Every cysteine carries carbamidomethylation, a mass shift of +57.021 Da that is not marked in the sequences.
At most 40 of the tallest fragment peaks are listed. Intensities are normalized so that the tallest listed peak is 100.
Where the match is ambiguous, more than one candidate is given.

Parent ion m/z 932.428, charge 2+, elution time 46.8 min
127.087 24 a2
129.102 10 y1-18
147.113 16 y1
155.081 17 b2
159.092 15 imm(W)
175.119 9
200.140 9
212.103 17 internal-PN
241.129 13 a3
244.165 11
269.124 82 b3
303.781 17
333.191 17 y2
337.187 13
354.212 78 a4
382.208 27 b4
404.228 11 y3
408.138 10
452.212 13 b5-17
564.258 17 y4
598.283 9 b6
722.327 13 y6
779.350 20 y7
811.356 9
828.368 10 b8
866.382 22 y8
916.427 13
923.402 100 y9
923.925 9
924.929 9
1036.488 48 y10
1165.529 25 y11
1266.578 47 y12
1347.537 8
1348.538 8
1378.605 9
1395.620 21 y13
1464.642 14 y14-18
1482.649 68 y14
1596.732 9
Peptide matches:
1. GPNISETEIGSGGTCAWK: firm
Modifications: only the fixed ones
Formula: C78H122N22O29S
Monoisotopic mass: 1862.8469 Da
Matched intensity: 84%
Backbone bonds with an ion: 15 of 17
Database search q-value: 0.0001
Measured neutral mass: 1862.841 Da
Order not fixed by the main ion series: G1-P2, G13-T14

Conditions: Sample origin: Actinia fragacea. Experimental condition: material: nematocysts; extract: SDT buffer protein extract, trypsin digest. Cleavage enzyme: trypsin. Instrument = Q Exactive HF.